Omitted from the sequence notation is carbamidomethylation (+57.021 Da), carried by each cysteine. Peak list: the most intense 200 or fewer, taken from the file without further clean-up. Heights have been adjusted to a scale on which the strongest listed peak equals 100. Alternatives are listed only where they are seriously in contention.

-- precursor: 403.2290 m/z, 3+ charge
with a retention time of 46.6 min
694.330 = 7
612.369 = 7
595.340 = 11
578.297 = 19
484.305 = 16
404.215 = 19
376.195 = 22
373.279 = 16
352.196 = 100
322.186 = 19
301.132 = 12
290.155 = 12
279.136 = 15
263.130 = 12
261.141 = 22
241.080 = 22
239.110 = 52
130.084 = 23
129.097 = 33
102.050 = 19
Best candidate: THLPEEQLLK
Estimated confidence: fairly high
Lower-ranked matches: none in contention
Modifications: none
Molecular formula: C54H90N14O17
Theoretical neutral mass: 1206.6608 Da
Matched intensity: 51%
Order taken from the database: T1-H2, P4-E5, E6-Q7, L8-K10
Assignments: 130.08 -> y1-NH3; 239.11 -> b2; 352.20 -> b3; 373.28 -> y3; 484.31 -> y4-NH3; 578.30 -> b5; 612.37 -> y5-H2O

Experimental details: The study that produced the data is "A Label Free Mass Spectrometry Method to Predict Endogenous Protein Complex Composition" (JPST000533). Organism(s): Arabidopsis thaliana. The enzyme used for digestion was trypsin.